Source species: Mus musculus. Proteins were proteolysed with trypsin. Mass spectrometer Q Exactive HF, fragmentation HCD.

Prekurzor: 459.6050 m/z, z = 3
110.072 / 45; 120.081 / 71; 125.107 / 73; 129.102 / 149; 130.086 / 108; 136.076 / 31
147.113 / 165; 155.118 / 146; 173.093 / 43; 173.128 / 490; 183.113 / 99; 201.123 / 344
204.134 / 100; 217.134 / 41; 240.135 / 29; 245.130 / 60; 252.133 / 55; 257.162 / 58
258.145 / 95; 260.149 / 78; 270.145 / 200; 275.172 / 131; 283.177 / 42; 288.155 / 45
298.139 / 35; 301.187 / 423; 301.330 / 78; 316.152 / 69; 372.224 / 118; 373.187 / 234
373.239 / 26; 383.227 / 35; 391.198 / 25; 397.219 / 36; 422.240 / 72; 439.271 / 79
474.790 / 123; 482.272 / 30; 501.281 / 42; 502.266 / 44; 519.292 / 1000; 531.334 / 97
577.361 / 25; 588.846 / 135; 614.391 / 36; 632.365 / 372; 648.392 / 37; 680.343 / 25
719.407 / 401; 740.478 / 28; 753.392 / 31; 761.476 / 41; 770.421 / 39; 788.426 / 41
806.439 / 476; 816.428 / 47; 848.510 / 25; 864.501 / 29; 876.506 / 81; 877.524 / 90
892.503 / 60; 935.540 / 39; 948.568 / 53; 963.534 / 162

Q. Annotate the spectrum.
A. 147.113 y1, 204.134 y2, 301.187 y3, 372.224 y4, 740.478 y7, 439.271 y8^2, 948.568 y9, 474.790 y9^2, 531.334 y10^2, 588.846 y11^2, 632.365 y12^2, 201.123 b2, 316.152 b3, 397.219 b7^2, 129.102 y1-18, 130.086 y1-17, 283.177 y3-18, 183.113 b2-18, 298.139 b3-18, 173.128 a2, 288.155 a3, 110.072 imm H

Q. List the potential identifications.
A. {"LSDIAHRIVAPGK": "99%"}

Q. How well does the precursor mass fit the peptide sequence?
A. The calculated m/z comes out at 459.6051, for an error of -0.3 ppm.